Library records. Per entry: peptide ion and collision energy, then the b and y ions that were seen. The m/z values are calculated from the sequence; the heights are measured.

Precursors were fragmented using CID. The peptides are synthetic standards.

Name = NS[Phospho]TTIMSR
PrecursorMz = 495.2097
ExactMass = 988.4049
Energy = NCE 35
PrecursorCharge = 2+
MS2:
1) 393.191 | 100 (y3)
2) 607.323 | 52 (y5)
3) 262.151 | 44 (y2)
4) 506.276 | 40 (y4)
5) 708.371 | 31 (y6)
6) 438.188 | 25 (y7++)
7) 282.049 | 19 (b2)
8) 728.268 | 12 (b6)
9) 175.119 | 11 (y1)
10) 484.144 | 11 (b4)
11) 597.228 | 9 (b5)
12) 383.096 | 6 (b3)
13) 875.369 | 6 (y7)
14) 815.300 | 5 (b7)
15) 253.641 | 3 (y4++)
16) 354.689 | 3 (y6++)
17) 304.165 | 2 (y5++)
//

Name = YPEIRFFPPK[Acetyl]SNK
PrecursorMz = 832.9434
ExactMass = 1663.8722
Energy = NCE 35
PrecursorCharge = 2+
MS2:
1) 953.488 | 100 (b7)
2) 712.399 | 71 (y6)
3) 638.364 | 32 (y10++)
4) 1317.699 | 21 (b10)
5) 751.412 | 17 (y12++)
6) 615.346 | 14 (y5)
7) 1050.541 | 14 (b8)
8) 659.351 | 11 (b5)
9) 702.869 | 9 (b11++)
10) 1404.763 | 9 (y11)
11) 806.420 | 8 (b6)
12) 1006.536 | 8 (y8)
13) 348.188 | 6 (y3)
14) 759.891 | 6 (b12++)
15) 1162.637 | 6 (y9)
16) 1275.721 | 6 (y10)
17) 859.467 | 4 (y7)
18) 1518.774 | 4 (b12)
19) 518.293 | 3 (y4)
20) 1147.594 | 3 (b9)
21) 261.156 | 2 (y2)
22) 390.166 | 2 (b3)
23) 503.250 | 2 (b4)
24) 574.300 | 1 (b9++)
//

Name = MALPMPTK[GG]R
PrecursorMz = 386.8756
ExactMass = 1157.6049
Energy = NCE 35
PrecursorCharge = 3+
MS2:
1) 413.222 | 100 (b4)
2) 422.229 | 47 (y6++)
3) 308.182 | 44 (y4++)
4) 615.357 | 29 (y4)
5) 203.085 | 27 (b2)
6) 175.119 | 26 (y1)
7) 478.771 | 25 (y7++)
8) 316.169 | 20 (b3)
9) 514.289 | 20 (y8++)
10) 544.262 | 18 (b5)
11) 417.257 | 7 (y2)
12) 518.305 | 7 (y3)
13) 373.703 | 2 (y5++)
//

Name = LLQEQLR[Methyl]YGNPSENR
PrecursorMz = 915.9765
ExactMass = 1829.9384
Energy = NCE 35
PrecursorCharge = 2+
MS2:
1) 1542.791 | 100 (b13)
2) 1229.664 | 95 (b10)
3) 936.417 | 94 (y8)
4) 674.342 | 70 (y11++)
5) 602.289 | 51 (y5)
6) 773.354 | 49 (y7)
7) 1656.834 | 32 (b14)
8) 289.162 | 23 (y2)
9) 895.536 | 22 (b7)
10) 1058.599 | 19 (b8)
11) 716.332 | 16 (y6)
12) 1115.621 | 16 (b9)
13) 725.419 | 14 (b6)
14) 859.434 | 10 (y14++)
15) 1413.749 | 9 (b12)
16) 802.892 | 8 (y13++)
17) 612.335 | 7 (b5)
18) 738.863 | 7 (y12++)
19) 484.277 | 6 (b4)
20) 355.234 | 5 (b3)
21) 610.313 | 5 (y10++)
22) 505.237 | 4 (y4)
23) 553.771 | 4 (y9++)
24) 707.378 | 4 (b12++)
25) 418.204 | 3 (y3)
26) 1106.534 | 3 (y9)
27) 828.921 | 2 (b14++)
28) 1326.716 | 2 (b11)
29) 558.314 | 1 (b9++)
30) 663.862 | 1 (b11++)
//

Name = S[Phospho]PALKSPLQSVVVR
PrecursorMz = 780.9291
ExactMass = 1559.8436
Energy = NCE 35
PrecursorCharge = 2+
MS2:
1) 697.430 | 100 (y13++)
2) 648.904 | 62 (y12++)
3) 984.584 | 37 (y9)
4) 613.385 | 23 (y11++)
5) 897.552 | 21 (y8)
6) 1112.679 | 13 (y10)
7) 1225.763 | 11 (y11)
8) 556.843 | 9 (y10++)
9) 559.356 | 6 (y5)
10) 687.415 | 6 (y6)
11) 449.180 | 5 (b4)
12) 336.096 | 4 (b3)
13) 664.307 | 3 (b6)
14) 265.058 | 2 (b2)
15) 373.256 | 2 (y3)
16) 400.753 | 2 (y7++)
17) 492.795 | 1 (y9++)
18) 577.275 | 1 (b5)
19) 1002.502 | 1 (b9)
20) 1287.671 | 1 (b12)
21) 1386.739 | 1 (b13)
//

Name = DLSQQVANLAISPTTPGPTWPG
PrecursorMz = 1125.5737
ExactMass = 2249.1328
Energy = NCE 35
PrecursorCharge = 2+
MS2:
1) 1097.526 | 100 (y11)
2) 1153.621 | 50 (b11)
3) 1010.494 | 29 (y10)
4) 1240.653 | 22 (b12)
5) 1281.647 | 13 (y13)
6) 969.500 | 12 (b9)
7) 711.346 | 11 (y7)
8) 1040.537 | 10 (b10)
9) 1210.610 | 7 (y12)
10) 1539.801 | 5 (b15)
11) 856.416 | 4 (b8)
12) 812.394 | 3 (y8)
13) 671.336 | 2 (b6)
14) 742.373 | 2 (b7)
15) 1394.731 | 2 (y14)
16) 1579.812 | 2 (y16)
17) 614.293 | 1 (y6)
18) 1438.754 | 1 (b14)
19) 1508.774 | 1 (y15)
//

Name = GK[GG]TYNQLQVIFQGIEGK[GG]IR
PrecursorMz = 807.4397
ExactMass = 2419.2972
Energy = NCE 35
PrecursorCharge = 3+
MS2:
1) 886.510 | 100 (y7)
2) 716.405 | 82 (y5)
3) 587.362 | 75 (y4)
4) 1161.637 | 40 (y9)
5) 1061.076 | 36 (y17++)
6) 1014.569 | 32 (y8)
7) 829.489 | 28 (y6)
8) 581.322 | 25 (y9++)
9) 1146.590 | 23 (b9)
10) 917.478 | 22 (b15++)
11) 1010.552 | 22 (y16++)
12) 1259.674 | 20 (b10)
13) 630.341 | 17 (b10++)
14) 767.904 | 15 (b12++)
15) 1123.600 | 15 (b18++)
16) 530.341 | 14 (y3)
17) 919.463 | 14 (b7)
18) 564.278 | 12 (b4)
19) 1047.522 | 12 (b8)
20) 1274.722 | 12 (y10)
21) 573.799 | 11 (b9++)
22) 687.399 | 11 (y11++)
23) 852.957 | 11 (b14++)
24) 929.021 | 11 (y15++)
25) 703.875 | 10 (b11++)
26) 1067.058 | 10 (b17++)
27) 637.864 | 9 (y10++)
28) 751.428 | 9 (y12++)
29) 300.167 | 8 (b2)
30) 401.214 | 8 (b3)
31) 507.788 | 8 (y8++)
32) 796.415 | 8 (b13++)
33) 871.999 | 8 (y14++)
34) 1406.743 | 8 (b11)
35) 288.203 | 7 (y2)
36) 678.321 | 7 (b5)
37) 358.706 | 4 (y5++)
38) 524.265 | 4 (b8++)
39) 282.642 | 3 (b4++)
40) 443.759 | 3 (y7++)
41) 945.989 | 3 (b16++)
42) 1373.790 | 3 (y11)
43) 1534.801 | 3 (b12)
44) 415.248 | 2 (y6++)
45) 460.235 | 2 (b7++)
46) 265.674 | 1 (y3++)
47) 339.664 | 1 (b5++)
48) 1501.849 | 1 (y12)
//

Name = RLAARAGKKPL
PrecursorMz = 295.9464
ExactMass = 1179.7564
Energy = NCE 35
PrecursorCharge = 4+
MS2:
1) 357.250 | 100 (y3)
2) 284.688 | 65 (b5++)
3) 270.192 | 21 (b2)
4) 420.774 | 18 (y8++)
5) 476.812 | 18 (b9++)
6) 350.561 | 17 (b10+++)
7) 412.267 | 16 (b4)
8) 318.210 | 13 (b9+++)
9) 456.293 | 10 (y9++)
10) 348.717 | 8 (b7++)
11) 412.764 | 8 (b8++)
12) 229.155 | 6 (y2)
13) 341.230 | 6 (b3)
14) 280.852 | 4 (y8+++)
15) 271.687 | 3 (y5++)
16) 304.531 | 3 (y9+++)
17) 485.345 | 3 (y4)
18) 275.512 | 2 (b8+++)
19) 342.226 | 2 (y10+++)
20) 385.256 | 2 (y7++)
21) 307.205 | 1 (y6++)
22) 320.206 | 1 (b6++)
//